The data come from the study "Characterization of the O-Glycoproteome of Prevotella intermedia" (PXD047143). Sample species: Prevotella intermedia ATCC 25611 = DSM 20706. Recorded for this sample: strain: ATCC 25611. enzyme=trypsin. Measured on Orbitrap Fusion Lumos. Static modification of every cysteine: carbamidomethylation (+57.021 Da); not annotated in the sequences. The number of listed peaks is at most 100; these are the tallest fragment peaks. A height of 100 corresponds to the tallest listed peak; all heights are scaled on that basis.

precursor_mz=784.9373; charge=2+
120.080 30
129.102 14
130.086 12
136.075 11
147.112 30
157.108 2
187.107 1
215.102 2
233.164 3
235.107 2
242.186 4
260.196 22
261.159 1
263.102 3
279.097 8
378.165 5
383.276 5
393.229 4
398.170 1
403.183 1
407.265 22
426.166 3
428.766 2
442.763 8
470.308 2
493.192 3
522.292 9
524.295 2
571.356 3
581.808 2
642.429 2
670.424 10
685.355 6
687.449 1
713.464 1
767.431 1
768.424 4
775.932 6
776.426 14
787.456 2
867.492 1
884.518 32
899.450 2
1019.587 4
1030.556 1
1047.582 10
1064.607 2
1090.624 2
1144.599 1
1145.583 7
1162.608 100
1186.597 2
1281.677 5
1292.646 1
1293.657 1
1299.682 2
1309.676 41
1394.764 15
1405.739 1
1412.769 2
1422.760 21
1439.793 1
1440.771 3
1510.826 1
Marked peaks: 120.08: imm F, 129.10: y1-H2O, 130.09: y1-NH3, 136.08: imm Y, 147.11: y1, 187.11: int(VD-CO), 215.10: int(VD), 233.16: int(FL-CO), 235.11: int(DF-CO), 242.19: y2-H2O, 260.20: y2, 261.16: int(FL), 263.10: int(DF), 279.10: int(YD), 378.17: int(DVY), 383.28: b3, 393.23: b7++, 403.18: int(STVD), 407.27: y3, 426.17: int(YDF), 442.76: b8++, 470.31: b4, 493.19: int(DVYD), 522.29: y4, 524.30: b9++, 571.36: b5, 581.81: b10++, 642.43: a6, 670.42: b6, 685.36: y5, 768.42: b7-NH3, 775.93: precursor-H2O++, 776.43: precursor-NH3++, 867.49: b8-NH3, 884.52: b8, 899.45: y7, 1019.59: a9, 1030.56: b9-NH3, 1047.58: b9, 1144.60: b10-H2O, 1145.58: b10-NH3, 1162.61: b10, 1186.60: y10, 1281.68: y11-H2O, 1292.65: b11-NH3, 1293.66: b11-NH3 iso1, 1299.68: y11, 1309.68: b11, 1394.76: y12-H2O, 1405.74: b12-NH3, 1412.77: y12, 1422.76: b12
Peptide: RLISTVDVYDFLK
P(correct): 99%
Chemical formula: C73H117N17O21 | Precursor error: -0.6 ppm | Explained intensity: 96% | Cleavages seen: 12 of 12 | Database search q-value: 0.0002 | Cleavage: one end was not made by the enzyme | Order taken from the database: none